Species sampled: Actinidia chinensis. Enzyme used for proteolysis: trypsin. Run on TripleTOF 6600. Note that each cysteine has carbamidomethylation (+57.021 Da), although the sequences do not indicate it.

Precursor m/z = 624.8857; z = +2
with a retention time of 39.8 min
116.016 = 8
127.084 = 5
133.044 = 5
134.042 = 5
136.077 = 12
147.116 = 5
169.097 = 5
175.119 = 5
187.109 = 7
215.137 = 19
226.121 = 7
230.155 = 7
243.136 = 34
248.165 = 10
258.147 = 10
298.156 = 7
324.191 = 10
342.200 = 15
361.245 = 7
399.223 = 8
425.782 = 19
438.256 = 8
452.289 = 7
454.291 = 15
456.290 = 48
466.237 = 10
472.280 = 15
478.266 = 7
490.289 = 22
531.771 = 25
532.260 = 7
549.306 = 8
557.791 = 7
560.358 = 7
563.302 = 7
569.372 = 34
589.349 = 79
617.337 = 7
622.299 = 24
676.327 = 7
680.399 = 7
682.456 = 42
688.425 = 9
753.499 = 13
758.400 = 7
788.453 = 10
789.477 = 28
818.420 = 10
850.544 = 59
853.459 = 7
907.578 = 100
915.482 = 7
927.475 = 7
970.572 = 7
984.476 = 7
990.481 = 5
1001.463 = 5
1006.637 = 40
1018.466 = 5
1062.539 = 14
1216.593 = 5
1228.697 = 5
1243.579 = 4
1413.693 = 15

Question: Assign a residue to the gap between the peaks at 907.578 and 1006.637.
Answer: The peaks are 99.059 apart, matching valine (V) with residue mass 99.068.

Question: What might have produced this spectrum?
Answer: ELVGPALLPALR - 99%

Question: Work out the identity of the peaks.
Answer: 175.119 is y1 +R; 456.290 is y4 +PAL; 569.372 is y5 +L; 682.456 is y6 +L; 753.499 is y7 +A; 850.544 is y8 +P; 425.782 is y8(2+); 907.578 is y9 +G; 454.291 is y9(2+); 1006.637 is y10 +V; 560.358 is y11(2+) +L; 243.136 is b2 +EL; 342.200 is b3 +V; 399.223 is b4 +G; 680.399 is b7 +PAL; 324.191 is b3-18; 478.266 is b5-18; 549.306 is b6-18; 215.137 is a2; 169.097 is internal PA